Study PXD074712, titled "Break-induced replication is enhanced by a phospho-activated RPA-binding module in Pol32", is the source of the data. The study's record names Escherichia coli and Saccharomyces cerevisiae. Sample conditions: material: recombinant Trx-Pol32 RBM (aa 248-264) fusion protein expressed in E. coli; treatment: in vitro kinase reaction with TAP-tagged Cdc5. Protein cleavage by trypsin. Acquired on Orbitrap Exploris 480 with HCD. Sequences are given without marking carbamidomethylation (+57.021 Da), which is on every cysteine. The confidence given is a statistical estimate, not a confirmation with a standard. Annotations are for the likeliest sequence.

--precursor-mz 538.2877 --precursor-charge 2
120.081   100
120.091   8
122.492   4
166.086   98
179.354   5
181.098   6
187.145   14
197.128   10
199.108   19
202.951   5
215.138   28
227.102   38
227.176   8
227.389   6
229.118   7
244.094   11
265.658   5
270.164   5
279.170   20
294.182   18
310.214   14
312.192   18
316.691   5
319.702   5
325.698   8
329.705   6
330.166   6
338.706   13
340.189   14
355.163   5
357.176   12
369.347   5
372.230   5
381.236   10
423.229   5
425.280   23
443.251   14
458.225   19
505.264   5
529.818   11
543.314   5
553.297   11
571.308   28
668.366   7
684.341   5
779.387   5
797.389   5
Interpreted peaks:
166.086,y1 +F
279.170,y2 +I
505.264,y4 +PE
215.138,b2 +IT
443.251,b4 +LD
571.308,b5 +Q
668.366,b6 +P
797.389,b7 +E
197.128,b2-H2O
310.214,b3-H2O
553.297,b5-H2O
779.387,b7-H2O
187.145,a2
543.314,a5
199.108,PE-CO internal
227.102,PE internal
229.118,LD internal
244.094,DQ internal
330.166,TLD internal
340.189,PEI internal
355.163,QPE internal
357.176,LDQ internal
458.225,TLDQ internal
120.081,imm. F
Peptide call: ITLDQPEIF, very high
Calculated mass: 1074.5597 Da
Error: +1.0 ppm
Matched intensity: 72%
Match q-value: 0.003
Taxon: Escherichia coli
Observed mass: 1074.561 Da